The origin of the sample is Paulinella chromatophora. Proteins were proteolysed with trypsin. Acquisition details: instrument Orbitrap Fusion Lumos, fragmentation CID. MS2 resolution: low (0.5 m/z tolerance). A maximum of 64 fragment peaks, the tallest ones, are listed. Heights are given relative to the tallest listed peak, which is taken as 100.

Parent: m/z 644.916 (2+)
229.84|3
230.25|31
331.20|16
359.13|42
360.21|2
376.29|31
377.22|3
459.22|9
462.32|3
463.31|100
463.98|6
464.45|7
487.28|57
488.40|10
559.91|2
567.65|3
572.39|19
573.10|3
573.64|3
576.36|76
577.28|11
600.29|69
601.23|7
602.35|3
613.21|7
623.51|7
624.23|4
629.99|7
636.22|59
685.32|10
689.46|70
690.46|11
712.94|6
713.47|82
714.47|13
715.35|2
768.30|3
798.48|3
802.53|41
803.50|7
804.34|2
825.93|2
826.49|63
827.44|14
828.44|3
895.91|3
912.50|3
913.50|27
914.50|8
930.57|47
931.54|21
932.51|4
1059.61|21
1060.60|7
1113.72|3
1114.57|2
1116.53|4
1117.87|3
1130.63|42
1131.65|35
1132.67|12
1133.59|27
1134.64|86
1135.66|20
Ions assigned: y1 +K[TMT6plex] at 376.29, y2 +S at 463.31, y3 +L at 576.36, y4 +I at 689.46, y6 +IQ at 930.57, b1 +[TMT6plex]-E at 359.13, b3 +IQ at 600.29, b4 +I at 713.47, b5 +L at 826.49, b6 +S at 913.50, y6-H2O at 912.50, a1 at 331.20, a3 at 572.39, a5 at 798.48, precursor-H2O^2 at 636.22, b1 iso1 at 360.21, y1 iso1 at 377.22, y3 iso1 at 577.28, b3 iso1 at 601.23, y4 iso1 at 690.46, b4 iso1 at 714.47, b5 iso1 at 827.44, b6 iso1 at 914.50, y6 iso1 at 931.54
Possible sequences: {"[TMT6plex]-EIQILSK[TMT6plex]": "55%", "[TMT6plex]-EQIILSK[TMT6plex]": "35%"}
The peaks leave doubt about the order of one residue pair.
Measured neutral mass: 1287.817 Da